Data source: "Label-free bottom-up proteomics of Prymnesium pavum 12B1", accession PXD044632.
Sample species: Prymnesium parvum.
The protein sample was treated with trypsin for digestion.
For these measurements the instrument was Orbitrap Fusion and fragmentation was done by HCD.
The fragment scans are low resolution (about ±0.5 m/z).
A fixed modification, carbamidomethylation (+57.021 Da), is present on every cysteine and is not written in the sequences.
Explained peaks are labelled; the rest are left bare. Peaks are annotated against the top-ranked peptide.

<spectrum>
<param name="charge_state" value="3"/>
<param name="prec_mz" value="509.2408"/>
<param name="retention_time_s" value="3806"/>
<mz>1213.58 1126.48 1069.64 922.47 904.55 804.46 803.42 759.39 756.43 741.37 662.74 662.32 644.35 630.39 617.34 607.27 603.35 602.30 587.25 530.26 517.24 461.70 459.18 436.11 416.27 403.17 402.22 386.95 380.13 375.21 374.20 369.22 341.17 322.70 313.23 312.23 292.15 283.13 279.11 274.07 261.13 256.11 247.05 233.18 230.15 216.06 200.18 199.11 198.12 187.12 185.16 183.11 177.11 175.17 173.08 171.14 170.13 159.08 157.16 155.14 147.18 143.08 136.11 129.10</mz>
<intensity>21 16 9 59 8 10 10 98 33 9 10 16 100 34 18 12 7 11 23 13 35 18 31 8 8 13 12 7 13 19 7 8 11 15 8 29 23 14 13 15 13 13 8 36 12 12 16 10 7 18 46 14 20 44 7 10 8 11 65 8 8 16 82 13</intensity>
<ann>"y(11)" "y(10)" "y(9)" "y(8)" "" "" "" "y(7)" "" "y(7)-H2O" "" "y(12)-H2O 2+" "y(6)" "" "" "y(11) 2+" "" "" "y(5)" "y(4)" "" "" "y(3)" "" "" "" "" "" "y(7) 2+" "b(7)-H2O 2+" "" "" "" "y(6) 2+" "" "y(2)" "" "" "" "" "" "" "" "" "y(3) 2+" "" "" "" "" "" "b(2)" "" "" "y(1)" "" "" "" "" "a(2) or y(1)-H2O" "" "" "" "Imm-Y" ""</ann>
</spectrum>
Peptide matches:
- LAQSGFYDGGAFHR (99%)
Mods: none | Mass error: -6.8 ppm | Matched intensity: 55% | Bonds covered: 12 of 13 | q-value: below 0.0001 | Protein's organism: Prymnesium parvum | Measured neutral mass: 1524.701 Da | Order taken from the database: L1-A2